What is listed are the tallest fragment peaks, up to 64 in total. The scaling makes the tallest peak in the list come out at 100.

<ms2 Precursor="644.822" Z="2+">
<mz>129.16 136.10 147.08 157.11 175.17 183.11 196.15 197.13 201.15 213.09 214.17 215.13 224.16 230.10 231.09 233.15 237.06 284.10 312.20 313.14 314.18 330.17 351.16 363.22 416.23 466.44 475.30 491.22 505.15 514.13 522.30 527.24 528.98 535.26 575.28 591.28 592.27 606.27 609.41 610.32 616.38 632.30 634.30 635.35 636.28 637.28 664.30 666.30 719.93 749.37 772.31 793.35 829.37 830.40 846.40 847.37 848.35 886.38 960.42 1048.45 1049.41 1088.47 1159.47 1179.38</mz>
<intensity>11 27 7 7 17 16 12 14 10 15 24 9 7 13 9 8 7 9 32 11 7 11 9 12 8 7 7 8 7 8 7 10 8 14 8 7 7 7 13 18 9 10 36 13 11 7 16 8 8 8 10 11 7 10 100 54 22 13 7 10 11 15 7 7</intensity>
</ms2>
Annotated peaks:
- y1-H2O, 157.11
- y1, 175.17
- b2-H2O, 183.11
- b2, 201.15
- b3-H2O, 312.20
- b3, 330.17
- b5-H2O, 522.30
- y5, 535.26
- y6, 634.30
- y6 M+1, 635.35
- y7, 749.37
- b8-H2O, 793.35
- y8-NH3, 829.37
- y8, 846.40
- y8 M+1, 847.37
- y10, 1088.47
Match: VTELPDVGSTDR
Confidence: 0.99
Modified residues: none; Formula: C53H89N15O22; Protein match: Uncharacterized protein (Tery_4120, Q10X96); Protein positions: 571-582

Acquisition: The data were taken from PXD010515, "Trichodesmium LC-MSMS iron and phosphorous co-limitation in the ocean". The sample material stems from Trichodesmium erythraeum IMS101. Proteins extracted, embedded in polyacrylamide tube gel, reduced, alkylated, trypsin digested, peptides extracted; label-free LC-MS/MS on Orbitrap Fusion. Sample conditions: strain: IMS101. The enzyme used for digestion was trypsin. Spectra from Orbitrap Fusion. The fragment scans are low resolution (about ±0.5 m/z).